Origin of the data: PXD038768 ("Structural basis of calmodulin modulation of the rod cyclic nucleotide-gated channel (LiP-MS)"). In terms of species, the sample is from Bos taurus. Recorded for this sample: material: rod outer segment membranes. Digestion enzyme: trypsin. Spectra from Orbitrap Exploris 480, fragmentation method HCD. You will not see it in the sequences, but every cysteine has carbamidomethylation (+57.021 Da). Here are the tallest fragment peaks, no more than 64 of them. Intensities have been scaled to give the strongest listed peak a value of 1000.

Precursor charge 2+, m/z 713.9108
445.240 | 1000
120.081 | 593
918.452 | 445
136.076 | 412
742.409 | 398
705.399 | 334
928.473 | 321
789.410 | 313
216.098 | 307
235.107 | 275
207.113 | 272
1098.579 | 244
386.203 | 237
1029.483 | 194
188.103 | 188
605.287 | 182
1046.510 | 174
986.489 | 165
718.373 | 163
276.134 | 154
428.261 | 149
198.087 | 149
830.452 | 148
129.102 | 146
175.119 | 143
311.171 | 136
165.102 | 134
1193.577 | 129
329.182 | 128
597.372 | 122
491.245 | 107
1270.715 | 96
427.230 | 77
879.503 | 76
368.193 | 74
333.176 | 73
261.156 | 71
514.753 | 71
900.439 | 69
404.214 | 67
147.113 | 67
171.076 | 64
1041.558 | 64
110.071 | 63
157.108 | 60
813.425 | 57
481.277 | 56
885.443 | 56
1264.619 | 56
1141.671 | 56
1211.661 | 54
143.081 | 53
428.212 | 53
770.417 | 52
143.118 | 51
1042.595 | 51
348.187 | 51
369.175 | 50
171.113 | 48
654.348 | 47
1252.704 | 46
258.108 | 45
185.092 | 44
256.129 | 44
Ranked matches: {"REVLVPQGPLYR": "fairly confident, 95%"}
Mods: none | Monoisotopic mass: 1425.8092 Da | Share of listed intensity explained: 18% | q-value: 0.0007 | Protein match: Immunoglobulin superfamily member 8 (IGSF8, F1MTR4) | Protein's organism: Bos taurus | Precursor neutral mass: 1425.807 Da | Order not shown by the fragments: L4-V5, P6-G8, P9-Y11
Identified fragments:
136.076	imm(Y)
157.108	y1-H2O
175.119	y1
368.193	b3-NH3
481.277	b4-NH3
597.372	b5
705.399	parent-NH3++
813.425	y7-NH3
830.452	y7
879.503	b8
1042.595	y9
1141.671	y10
1252.704	b11
1270.715	y11